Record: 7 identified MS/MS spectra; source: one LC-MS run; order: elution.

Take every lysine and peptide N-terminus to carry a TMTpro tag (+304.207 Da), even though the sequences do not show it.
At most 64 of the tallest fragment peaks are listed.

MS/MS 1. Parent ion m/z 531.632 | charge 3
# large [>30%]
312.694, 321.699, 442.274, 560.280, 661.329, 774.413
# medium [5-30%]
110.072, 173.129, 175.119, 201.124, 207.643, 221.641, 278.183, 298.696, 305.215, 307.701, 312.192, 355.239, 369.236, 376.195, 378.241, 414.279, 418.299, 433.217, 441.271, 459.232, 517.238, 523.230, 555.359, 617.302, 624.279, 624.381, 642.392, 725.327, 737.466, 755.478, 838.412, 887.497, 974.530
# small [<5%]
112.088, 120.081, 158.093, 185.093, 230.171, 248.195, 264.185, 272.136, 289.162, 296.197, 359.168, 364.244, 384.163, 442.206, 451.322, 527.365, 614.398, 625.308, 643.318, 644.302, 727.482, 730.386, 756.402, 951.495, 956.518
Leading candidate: HLSLLTTM(ox)SNR (0.99)
Precursor neutral mass: 1591.874 Da
Assigned peaks: immonium H 110.07 | immonium R-NH3 112.09 | y1-NH3 158.09 | LS-CO internal 173.13 | y1 175.12 | LS internal 201.12 | b1++ 221.64 | y2-NH3 272.14 | b2++ 278.18 | y2 289.16 | cleaved tag 305.22 | b3-H2O++ 312.69 | b3++ 321.70 | y3-NH3 359.17 | b4-H2O++ 369.24 | y3 376.20 | b4++ 378.24 | a1 414.28 | b1 442.27 | y4-CH4SO 459.23 | y4 523.23 | a2 527.37 | b2 555.36 | y5-CH4SO 560.28 | a3 614.40 | y5 624.28 | b3-H2O 624.38 | b3 642.39 | y6-CH4SO 661.33 | y6 725.33 | a4 727.48 | b4-H2O 737.47 | b4 755.48 | y7-CH4SO 774.41 | y7 838.41 | y8-CH4SO 887.50 | y8 951.50 | y9-CH4SO 974.53

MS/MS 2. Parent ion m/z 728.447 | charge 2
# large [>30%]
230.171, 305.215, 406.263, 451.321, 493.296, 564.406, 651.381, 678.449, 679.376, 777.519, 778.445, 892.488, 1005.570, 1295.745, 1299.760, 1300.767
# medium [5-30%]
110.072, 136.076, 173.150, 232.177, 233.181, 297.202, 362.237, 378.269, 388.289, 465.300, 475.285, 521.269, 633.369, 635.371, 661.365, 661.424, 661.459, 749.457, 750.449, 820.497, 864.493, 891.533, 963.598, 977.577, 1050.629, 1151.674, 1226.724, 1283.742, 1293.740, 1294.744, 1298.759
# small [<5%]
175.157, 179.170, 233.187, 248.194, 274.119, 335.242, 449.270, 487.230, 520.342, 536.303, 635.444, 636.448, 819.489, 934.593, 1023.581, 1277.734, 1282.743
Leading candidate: TSWVNLK (0.99)
Precursor neutral mass: 1454.879 Da
Assigned peaks: SW internal 274.12 | cleaved tag 305.22 | a1 378.27 | b1 406.26 | y1 451.32 | a2 465.30 | b2-H2O 475.29 | SWVN internal 487.23 | b2 493.30 | y2 564.41 | a3 651.38 | b3-H2O 661.37 | y3-NH3 661.42 | y3 678.45 | b3 679.38 | a4 750.45 | y4 777.52 | b4 778.45 | a5 864.49 | b5 892.49 | y5 963.60 | a6 977.58 | b6 1005.57 | y6 1050.63

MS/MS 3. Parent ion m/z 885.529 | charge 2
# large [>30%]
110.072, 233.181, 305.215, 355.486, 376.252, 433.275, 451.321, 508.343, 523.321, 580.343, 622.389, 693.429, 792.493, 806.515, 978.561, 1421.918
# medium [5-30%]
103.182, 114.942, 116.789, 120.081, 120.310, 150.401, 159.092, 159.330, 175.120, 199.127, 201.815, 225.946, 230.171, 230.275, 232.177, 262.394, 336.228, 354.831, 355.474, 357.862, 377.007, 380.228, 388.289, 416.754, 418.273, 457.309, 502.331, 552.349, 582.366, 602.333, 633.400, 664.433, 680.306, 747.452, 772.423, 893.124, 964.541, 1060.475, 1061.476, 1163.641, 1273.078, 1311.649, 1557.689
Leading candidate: AGFLIGDGAGVGK (0.99)
Precursor neutral mass: 1769.043 Da
Assigned peaks: immonium F 120.08 | cleaved tag 305.22 | b1 376.25 | b2 433.28 | y1 451.32 | y2 508.34 | a3 552.35 | b3 580.34 | y4 664.43 | b4 693.43 | y6 792.49 | b5 806.52 | y8 964.54 | b7 978.56 | b10 1163.64

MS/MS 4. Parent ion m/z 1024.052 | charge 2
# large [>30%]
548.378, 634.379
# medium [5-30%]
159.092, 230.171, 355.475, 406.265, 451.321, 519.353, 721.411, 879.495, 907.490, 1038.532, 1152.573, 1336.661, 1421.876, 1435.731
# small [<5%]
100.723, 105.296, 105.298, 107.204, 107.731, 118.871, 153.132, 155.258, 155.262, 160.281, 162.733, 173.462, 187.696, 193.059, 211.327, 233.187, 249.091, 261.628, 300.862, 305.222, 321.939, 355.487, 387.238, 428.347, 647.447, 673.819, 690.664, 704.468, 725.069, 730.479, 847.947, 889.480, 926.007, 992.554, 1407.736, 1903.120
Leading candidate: TIDSWMNTM(ox)VPK (0.99)
Precursor neutral mass: 2046.089 Da
Assigned peaks: immonium W 159.09 | TM(ox) internal 249.09 | b1 406.27 | y1 451.32 | b2 519.35 | y2 548.38 | b3 634.38 | y3 647.45 | b4 721.41 | y4-CH4SO 730.48 | a5 879.50 | b5-H2O 889.48 | b5 907.49 | y6-NH3 992.55 | b6 1038.53 | b7 1152.57 | b9-CH4SO 1336.66 | b10-CH4SO 1435.73

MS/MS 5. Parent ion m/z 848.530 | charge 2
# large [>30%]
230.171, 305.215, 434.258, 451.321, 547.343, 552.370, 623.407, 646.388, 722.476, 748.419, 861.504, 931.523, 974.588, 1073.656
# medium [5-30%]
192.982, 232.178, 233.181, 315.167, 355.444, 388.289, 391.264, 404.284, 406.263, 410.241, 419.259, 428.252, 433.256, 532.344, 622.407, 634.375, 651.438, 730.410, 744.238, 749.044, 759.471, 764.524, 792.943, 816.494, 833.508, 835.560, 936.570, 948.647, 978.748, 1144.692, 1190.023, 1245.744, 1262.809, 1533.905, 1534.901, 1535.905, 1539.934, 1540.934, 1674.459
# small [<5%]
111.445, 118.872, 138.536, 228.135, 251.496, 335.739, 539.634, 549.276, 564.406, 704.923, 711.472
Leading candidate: EISNLLVATK (0.99)
Precursor neutral mass: 1695.045 Da
Assigned peaks: NL internal 228.14 | cleaved tag 305.22 | ISN internal 315.17 | a1 406.26 | ISNL internal 428.25 | b1 434.26 | y1 451.32 | b2 547.34 | y2 552.37 | y3 623.41 | b3 634.38 | y4 722.48 | b4-H2O 730.41 | b4 748.42 | a5 833.51 | y5 835.56 | b5 861.50 | y6 948.65 | b6 974.59 | b7 1073.66 | b8 1144.69 | b9 1245.74 | y9 1262.81

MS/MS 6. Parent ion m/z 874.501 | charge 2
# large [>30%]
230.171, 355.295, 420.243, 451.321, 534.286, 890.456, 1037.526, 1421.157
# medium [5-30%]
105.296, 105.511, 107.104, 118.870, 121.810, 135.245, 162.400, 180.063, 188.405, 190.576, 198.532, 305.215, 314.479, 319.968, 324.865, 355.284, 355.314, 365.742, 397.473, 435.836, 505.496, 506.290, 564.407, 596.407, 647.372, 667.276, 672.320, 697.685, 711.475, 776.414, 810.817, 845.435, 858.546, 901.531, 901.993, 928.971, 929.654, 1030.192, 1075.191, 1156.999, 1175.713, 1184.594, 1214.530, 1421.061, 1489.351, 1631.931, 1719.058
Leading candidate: DNLENFFIK (0.99)
Precursor neutral mass: 1746.987 Da
Assigned peaks: cleaved tag 305.22 | b1 420.24 | y1 451.32 | a2 506.29 | b2 534.29 | y2 564.41 | b3 647.37 | y3 711.48 | b4 776.41 | y4 858.55 | b5 890.46 | b6 1037.53 | b7 1184.59

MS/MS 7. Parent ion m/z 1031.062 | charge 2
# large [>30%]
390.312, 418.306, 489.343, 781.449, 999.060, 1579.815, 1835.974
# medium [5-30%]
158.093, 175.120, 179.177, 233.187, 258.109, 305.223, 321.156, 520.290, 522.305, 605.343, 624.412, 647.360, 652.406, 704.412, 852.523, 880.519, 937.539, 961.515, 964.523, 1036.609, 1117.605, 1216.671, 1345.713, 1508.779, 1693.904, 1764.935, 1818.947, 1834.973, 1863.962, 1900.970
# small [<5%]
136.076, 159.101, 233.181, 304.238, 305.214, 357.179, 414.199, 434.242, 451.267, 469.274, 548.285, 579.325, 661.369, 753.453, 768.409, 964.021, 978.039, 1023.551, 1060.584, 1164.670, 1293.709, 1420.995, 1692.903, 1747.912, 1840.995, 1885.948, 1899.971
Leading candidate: IAYEVGVQEVM(ox)ALYR (0.99)
Precursor neutral mass: 2060.109 Da
Assigned peaks: immonium Y 136.08 | y1-NH3 158.09 | y1 175.12 | y2-NH3 321.16 | VQE internal 357.18 | a1 390.31 | GVQE internal 414.20 | b1 418.31 | y3-NH3 434.24 | y3 451.27 | b2 489.34 | y4 522.31 | y5-CH4SO 605.34 | a3 624.41 | b3 652.41 | y6-CH4SO 704.41 | a4 753.45 | y6 768.41 | b4 781.45 | a5 852.52 | b5 880.52 | b6 937.54 | y8-CH4SO 961.52 | precursor-CH4SO++ 999.06 | b7 1036.61 | y9-CH4SO 1060.58 | y10-CH4SO 1117.61 | b8 1164.67 | y11-CH4SO 1216.67 | b9 1293.71 | y13-CH4SO 1508.78 | y14-CH4SO 1579.82

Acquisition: Sample from Mus musculus. Sample details: run type: fraction series; material: white adipose tissue; fraction: basic pH reverse phase fraction 40. Peptides were produced with trypsin as the protease. Recorded with HCD fragmentation (instrument: Q Exactive HF).